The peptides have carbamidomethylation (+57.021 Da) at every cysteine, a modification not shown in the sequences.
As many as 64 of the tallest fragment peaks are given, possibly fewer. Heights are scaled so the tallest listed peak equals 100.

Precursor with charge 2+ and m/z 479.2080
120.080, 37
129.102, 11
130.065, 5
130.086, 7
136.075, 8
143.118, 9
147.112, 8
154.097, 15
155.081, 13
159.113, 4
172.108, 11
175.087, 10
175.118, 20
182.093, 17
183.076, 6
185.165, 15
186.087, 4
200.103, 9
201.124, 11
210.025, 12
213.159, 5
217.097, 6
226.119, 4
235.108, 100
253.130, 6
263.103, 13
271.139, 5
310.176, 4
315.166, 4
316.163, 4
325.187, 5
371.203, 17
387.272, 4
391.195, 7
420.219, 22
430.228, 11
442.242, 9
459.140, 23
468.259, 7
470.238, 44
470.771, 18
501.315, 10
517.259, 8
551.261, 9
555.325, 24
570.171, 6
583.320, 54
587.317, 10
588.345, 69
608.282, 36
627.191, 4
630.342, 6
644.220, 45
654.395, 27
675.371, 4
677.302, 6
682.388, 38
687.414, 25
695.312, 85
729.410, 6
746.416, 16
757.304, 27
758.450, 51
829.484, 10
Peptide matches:
* DFSGMSSAR (prob. 0.99)
Bonds covered: 5 of 8
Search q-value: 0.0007
Precursor neutral mass: 956.401 Da
Cleavage: one end was not made by the enzyme
Identified fragments:
120.080, 37 (imm(F))
129.102, 11 (?)
130.065, 5 (?)
130.086, 7 (?)
136.075, 8 (?)
143.118, 9 (?)
147.112, 8 (?)
154.097, 15 (?)
155.081, 13 (?)
159.113, 4 (?)
172.108, 11 (?)
175.087, 10 (?)
175.118, 20 (y1)
182.093, 17 (?)
183.076, 6 (?)
185.165, 15 (?)
186.087, 4 (?)
200.103, 9 (?)
201.124, 11 (?)
210.025, 12 (?)
213.159, 5 (?)
217.097, 6 (?)
226.119, 4 (?)
235.108, 100 (a2)
253.130, 6 (?)
263.103, 13 (b2)
271.139, 5 (?)
310.176, 4 (?)
315.166, 4 (?)
316.163, 4 (y3-NH3)
325.187, 5 (?)
371.203, 17 (?)
387.272, 4 (?)
391.195, 7 (?)
420.219, 22 (y4)
430.228, 11 (?)
442.242, 9 (?)
459.140, 23 (?)
468.259, 7 (?)
470.238, 44 (?)
470.771, 18 (?)
501.315, 10 (?)
517.259, 8 (?)
551.261, 9 (y5)
555.325, 24 (?)
570.171, 6 (?)
583.320, 54 (?)
587.317, 10 (?)
588.345, 69 (?)
608.282, 36 (y6)
627.191, 4 (?)
630.342, 6 (?)
644.220, 45 (?)
654.395, 27 (?)
675.371, 4 (?)
677.302, 6 (y7-H2O)
682.388, 38 (?)
687.414, 25 (?)
695.312, 85 (y7)
729.410, 6 (?)
746.416, 16 (?)
757.304, 27 (?)
758.450, 51 (?)
829.484, 10 (?)

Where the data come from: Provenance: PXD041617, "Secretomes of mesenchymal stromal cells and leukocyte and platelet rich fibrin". The sample analysed here came from Homo sapiens. The study compares the secreted proteome of human bone marrow mesenchymal stromal cells with that of leukocyte- and platelet-rich fibrin, an established growth-factor therapy, in the context of wound healing and regeneration. Conditioned media from three donors per group were analysed by label-free quantitative proteomics, with an additional pooled sample per group. Experimental condition: material: L-PRF conditioned medium; extract: conditioned medium, 3 kDa ultrafiltration. Proteins were subjected to digestion with trypsin. MS/MS on LTQ Orbitrap Elite, fragmentation by HCD.